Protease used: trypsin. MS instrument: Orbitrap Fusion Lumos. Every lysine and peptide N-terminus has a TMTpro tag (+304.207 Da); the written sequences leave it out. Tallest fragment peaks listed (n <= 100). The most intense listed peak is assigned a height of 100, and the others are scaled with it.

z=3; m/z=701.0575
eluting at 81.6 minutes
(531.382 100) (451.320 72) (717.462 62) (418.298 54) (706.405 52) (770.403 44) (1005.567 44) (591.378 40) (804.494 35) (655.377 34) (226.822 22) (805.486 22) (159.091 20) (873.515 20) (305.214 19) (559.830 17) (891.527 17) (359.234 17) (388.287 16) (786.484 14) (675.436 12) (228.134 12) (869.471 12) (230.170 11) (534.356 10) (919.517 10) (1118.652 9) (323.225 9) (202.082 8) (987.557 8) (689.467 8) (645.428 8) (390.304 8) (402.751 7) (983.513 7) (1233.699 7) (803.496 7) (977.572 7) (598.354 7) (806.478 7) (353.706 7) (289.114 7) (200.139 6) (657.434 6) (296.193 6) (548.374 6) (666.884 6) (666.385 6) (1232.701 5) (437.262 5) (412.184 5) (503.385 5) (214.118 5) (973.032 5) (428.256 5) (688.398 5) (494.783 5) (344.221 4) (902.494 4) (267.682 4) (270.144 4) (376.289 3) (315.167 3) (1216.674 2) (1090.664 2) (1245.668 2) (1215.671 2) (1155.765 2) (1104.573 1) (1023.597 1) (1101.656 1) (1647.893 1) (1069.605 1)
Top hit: LLWSSNLNVDGM[+15.9949]K, probability 99%
Formula: C81[13C]14H155N19[15N]4O27S; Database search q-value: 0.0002
Labelled peaks:
b2: 531.382
y1: 451.320
b3: 717.462
b1: 418.298
y4-CH4SO: 706.405
y4: 770.403
b6: 1005.567
y3-CH4SO: 591.378
b4: 804.494
y3: 655.377
immonium W: 159.091
b5-H2O: 873.515
whole tag: 305.214
b5: 891.527
b4-H2O: 786.484
int(NL): 228.134
y5: 869.471
y2-CH4SO: 534.356
y6-CH4SO: 919.517
b7: 1118.652
int(SN): 202.082
b6-H2O: 987.557
a3: 689.467
a1: 390.304
y6: 983.513
b8 iso1: 1233.699
a6: 977.572
y2: 598.354
int(SSN): 289.114
int(NL-CO): 200.139
b8: 1232.701
a2: 503.385
int(NV): 214.118
int(SNL): 315.167
b8-NH3 iso1: 1216.674
a7: 1090.664
b8-NH3: 1215.671